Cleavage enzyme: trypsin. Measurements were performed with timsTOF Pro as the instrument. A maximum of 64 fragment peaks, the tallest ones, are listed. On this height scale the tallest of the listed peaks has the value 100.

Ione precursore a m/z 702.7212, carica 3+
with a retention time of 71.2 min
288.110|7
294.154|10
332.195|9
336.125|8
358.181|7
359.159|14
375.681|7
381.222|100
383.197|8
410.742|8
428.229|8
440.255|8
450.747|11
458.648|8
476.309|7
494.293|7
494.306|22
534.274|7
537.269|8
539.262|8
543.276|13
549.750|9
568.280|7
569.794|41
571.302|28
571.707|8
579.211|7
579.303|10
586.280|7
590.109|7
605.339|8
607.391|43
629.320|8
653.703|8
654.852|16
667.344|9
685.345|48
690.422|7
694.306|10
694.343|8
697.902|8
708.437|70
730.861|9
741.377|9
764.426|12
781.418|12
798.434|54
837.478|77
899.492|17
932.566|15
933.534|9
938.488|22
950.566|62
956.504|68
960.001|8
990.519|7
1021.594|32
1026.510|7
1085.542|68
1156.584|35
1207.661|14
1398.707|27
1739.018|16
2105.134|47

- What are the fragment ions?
  381.22 (y3) | 494.31 (y4) | 534.27 (b11-H2O^2) | 543.28 (b11^2) | 569.79 (b12-H2O^2) | 571.30 (b5) | 607.39 (y5) | 654.85 (y12^2) | 667.34 (b7-H2O) | 685.35 (b7) | 690.42 (y6-H2O) | 708.44 (y6) | 741.38 (b15-H2O^2) | 781.42 (b8-NH3) | 798.43 (b8) | 837.48 (y7) | 899.49 (b9) | 932.57 (y8-H2O) | 933.53 (y8-NH3) | 938.49 (b10-H2O) | 950.57 (y8) | 956.50 (b10) | 1021.59 (y9) | 1085.54 (b11) | 1156.58 (b12) | 1207.66 (y11) | 1398.71 (b14)

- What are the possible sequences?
  1. KELEAGGLTGEALETILPHK (near certain)

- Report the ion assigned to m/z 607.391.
  The peak at m/z 607.391 belongs to y5, i.e. the last 5 residues (ILPHK), charge 1+.

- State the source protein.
  Glucose-6-phosphate isomerase (A0A8C7PIC6, Oncorhynchus mykiss), residues 516 to 535 (other genes whose proteins hold it: 22).

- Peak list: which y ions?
  y3, y4, y5, y6, y7, y8, y9, y11 and y12.